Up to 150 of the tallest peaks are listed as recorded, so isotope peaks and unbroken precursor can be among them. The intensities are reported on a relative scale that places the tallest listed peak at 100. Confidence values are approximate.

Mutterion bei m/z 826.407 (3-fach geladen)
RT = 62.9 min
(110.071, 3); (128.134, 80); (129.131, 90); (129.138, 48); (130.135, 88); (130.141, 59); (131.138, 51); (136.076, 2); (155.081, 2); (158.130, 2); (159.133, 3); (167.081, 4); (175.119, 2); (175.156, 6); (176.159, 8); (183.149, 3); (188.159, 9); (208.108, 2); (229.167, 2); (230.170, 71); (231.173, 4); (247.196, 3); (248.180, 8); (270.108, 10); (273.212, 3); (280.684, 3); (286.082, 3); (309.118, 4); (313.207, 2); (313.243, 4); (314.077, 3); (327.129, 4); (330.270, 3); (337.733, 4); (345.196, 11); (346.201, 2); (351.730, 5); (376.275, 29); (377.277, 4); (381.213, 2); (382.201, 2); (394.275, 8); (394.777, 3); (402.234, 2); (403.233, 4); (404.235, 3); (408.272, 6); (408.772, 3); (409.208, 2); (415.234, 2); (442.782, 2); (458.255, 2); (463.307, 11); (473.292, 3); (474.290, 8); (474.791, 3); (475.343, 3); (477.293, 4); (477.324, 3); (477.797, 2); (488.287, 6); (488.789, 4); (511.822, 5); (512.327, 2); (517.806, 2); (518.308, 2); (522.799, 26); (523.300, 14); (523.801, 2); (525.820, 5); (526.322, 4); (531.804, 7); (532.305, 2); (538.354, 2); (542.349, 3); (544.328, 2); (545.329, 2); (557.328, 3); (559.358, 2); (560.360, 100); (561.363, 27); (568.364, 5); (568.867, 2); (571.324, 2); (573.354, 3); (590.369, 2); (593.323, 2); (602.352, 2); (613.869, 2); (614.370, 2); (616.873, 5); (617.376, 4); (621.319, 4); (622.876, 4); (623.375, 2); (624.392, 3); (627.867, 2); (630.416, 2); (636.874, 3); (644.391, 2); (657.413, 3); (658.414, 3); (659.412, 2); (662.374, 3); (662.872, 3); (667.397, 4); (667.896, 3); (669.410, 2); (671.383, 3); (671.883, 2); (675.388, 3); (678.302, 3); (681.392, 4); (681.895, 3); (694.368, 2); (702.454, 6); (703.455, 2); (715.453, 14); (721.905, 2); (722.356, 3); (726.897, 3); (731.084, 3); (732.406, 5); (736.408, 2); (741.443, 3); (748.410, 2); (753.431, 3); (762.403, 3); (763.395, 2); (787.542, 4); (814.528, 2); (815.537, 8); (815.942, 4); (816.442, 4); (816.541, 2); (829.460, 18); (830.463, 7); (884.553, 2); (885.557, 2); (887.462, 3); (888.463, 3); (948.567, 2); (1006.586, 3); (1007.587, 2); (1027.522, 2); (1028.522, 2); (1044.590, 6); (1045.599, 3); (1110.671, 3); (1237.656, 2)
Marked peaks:
- y1, 376.275
- y2, 463.307
- y3, 560.360
- y3++, 280.684
- y4, 675.388
- y5, 732.406
- y6, 829.460
- y6++, 415.234
- b1, 345.196
- b2, 702.454
- b2++, 351.730
- b3, 815.537
- b3++, 408.272
- b4++, 488.287
- y3-H2O, 542.349
- y8-H3PO4, 1027.522
- y10-H3PO4, 1237.656
- b5-H3PO4, 1044.590
- b5-H3PO4++, 522.799
- b6-H3PO4++, 571.324
- b7-H3PO4++, 627.867
- a3, 787.542
- int. PG, 155.081
- int. PGD, 270.108
- tag ion, 230.170
- reporter ion, 128.134
- reporter ion, 129.131
- reporter ion, 129.138
- reporter ion, 130.135
- reporter ion, 130.141
- reporter ion, 131.138
- tag ion isotope, 231.173
- b1 isotope, 346.201
- y1 isotope, 377.277
- b3++ isotope, 408.772
- b4++ isotope, 488.789
- b5-H3PO4++ isotope, 523.300
- b5-H3PO4++ 2nd isotope, 523.801
- y3 isotope, 561.363
- b2 isotope, 703.455
- b3 isotope, 816.541
- y6 isotope, 830.463
- y8-H3PO4 isotope, 1028.522
- b5-H3PO4 isotope, 1045.599
Candidate: [TMT6plex]-DK[TMT6plex]LC[Carbamidomethyl]S[Phospho]PLS[Phospho]EPGDPSK[TMT6plex]
Conf.: 99%
PTMs: a TMT 6/10/11-plex tag on the N-terminus, a TMT 6/10/11-plex tag on K2, carbamidomethylation on C4, phosphorylation on S5, phosphorylation on S8 and a TMT 6/10/11-plex tag on K15; Theoretical neutral mass: 2476.1930 Da; Matched intensity: 71%; Cleavages seen: 10 of 14; Taxon: Homo sapiens; Neutral mass: 2476.199 Da; Residues the ladder does not order: S5-E9

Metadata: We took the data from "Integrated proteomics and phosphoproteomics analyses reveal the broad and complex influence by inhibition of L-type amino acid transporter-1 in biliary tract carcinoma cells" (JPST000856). This sample is of Homo sapiens origin. The sample: strain: KKU-213; material: biliary tract cancer cells; extract: IMAC phosphopeptide enrichment. For digestion, trypsin was used. Acquisition was done on Q Exactive.